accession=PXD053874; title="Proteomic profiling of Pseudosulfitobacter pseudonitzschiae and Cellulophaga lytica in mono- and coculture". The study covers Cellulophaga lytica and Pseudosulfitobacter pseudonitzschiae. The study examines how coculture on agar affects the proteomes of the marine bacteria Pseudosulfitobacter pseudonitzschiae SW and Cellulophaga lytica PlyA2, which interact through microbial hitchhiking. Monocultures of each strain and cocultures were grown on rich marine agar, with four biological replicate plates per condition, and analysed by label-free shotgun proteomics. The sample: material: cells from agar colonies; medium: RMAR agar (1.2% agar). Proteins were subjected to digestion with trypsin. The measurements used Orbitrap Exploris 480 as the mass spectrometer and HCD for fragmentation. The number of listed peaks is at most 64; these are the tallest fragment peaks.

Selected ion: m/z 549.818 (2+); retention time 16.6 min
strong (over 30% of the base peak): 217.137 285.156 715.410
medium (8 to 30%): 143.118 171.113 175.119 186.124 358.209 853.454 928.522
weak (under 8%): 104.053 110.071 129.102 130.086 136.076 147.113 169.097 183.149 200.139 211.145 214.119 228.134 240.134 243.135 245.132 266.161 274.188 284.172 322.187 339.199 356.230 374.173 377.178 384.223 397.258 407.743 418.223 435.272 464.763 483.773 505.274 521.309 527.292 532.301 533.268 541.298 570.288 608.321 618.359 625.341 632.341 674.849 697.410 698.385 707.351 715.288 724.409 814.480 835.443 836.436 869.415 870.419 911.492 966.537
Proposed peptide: GINVPLKSDR - very high
Calculated mass: 1097.6193 Da
Share of listed intensity explained: 63%
Protein: Glutamate synthase (NADPH) (Celly_2768, F0RB08)
Protein's organism: Cellulophaga lytica
Observed mass: 1097.621 Da
Residues whose order the peaks leave open: S8-D9
Labelled peaks: y1 at 175.12, y3 at 377.18, y4 at 505.27, y5 at 618.36, y6 at 715.41, y6^2 at 358.21, y7 at 814.48, y7^2 at 407.74, y8 at 928.52, y8^2 at 464.76, y9^2 at 521.31, b2 at 171.11, b3 at 285.16, b4 at 384.22, y6-17 at 698.39, y8-17 at 911.49, a2 at 143.12, a4 at 356.23, precursor-17^2 at 541.30, int. PL-28 at 183.15, int. NV-28 at 186.12, int. IN-28 at 200.14, int. PL at 211.15, int. NV at 214.12, int. IN at 228.13
Likely co-fragmented peptide: MIEVNNLHK, 2+, precursor 549.29. Ions: y1 at 147.11, b2 at 245.13, y2 at 284.17, b3 at 374.17, y3 at 397.26, y5 at 625.34, y6 at 724.41, y7 at 853.45, y8 at 966.54